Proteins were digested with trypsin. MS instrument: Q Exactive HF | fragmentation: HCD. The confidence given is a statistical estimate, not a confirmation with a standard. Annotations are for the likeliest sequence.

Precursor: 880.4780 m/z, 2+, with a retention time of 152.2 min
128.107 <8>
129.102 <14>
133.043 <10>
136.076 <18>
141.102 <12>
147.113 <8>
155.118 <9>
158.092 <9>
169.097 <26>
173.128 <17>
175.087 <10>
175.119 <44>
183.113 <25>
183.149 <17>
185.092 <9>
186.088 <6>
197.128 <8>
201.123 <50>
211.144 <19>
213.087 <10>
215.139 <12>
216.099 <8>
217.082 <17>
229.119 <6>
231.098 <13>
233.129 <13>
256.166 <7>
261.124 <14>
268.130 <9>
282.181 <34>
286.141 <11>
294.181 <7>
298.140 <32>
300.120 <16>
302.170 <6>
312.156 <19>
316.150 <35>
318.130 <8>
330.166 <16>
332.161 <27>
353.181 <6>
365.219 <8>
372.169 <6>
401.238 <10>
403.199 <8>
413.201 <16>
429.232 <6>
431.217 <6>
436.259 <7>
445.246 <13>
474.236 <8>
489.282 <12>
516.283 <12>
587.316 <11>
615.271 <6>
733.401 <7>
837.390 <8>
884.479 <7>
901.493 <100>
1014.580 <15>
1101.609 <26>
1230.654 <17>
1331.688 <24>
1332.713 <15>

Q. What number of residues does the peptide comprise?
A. 16 residues in total.

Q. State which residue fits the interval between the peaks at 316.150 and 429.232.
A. The interval measures 113.082 and matches leucine or isoleucine (L/I), residue mass 113.084.

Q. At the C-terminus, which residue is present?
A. The residue is arginine (R).

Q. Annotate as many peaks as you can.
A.
141.102: internal-PA-CO
158.092: y1-NH3+
169.097: internal-PA
173.128: a2+
175.119: y1+
183.113: b2-H2O+
183.149: internal-LP-CO
197.128: internal-IT-H2O
201.123: b2+
211.144: internal-LP
213.087: internal-TE-H2O
215.139: internal-IT
216.099: internal-TN
217.082: internal-TD
229.119: internal-DI
231.098: internal-TE
282.181: internal-LPA
298.140: b3-H2O+
300.120: internal-TES-H2O
312.156: internal-TDI-H2O
316.150: b3+
318.130: internal-TES
330.166: internal-TDI
401.238: a4+
429.232: b4+
431.217: internal-TDIT
489.282: y4+
733.401: y6+
884.479: y8-NH3+
901.493: y8+
1014.580: y9+
1101.609: y10+
1230.654: y11+
1331.688: y12+

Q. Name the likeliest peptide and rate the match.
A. VTDITESLPALMTNVR
Confidence in the match: 90%
Close rivals: none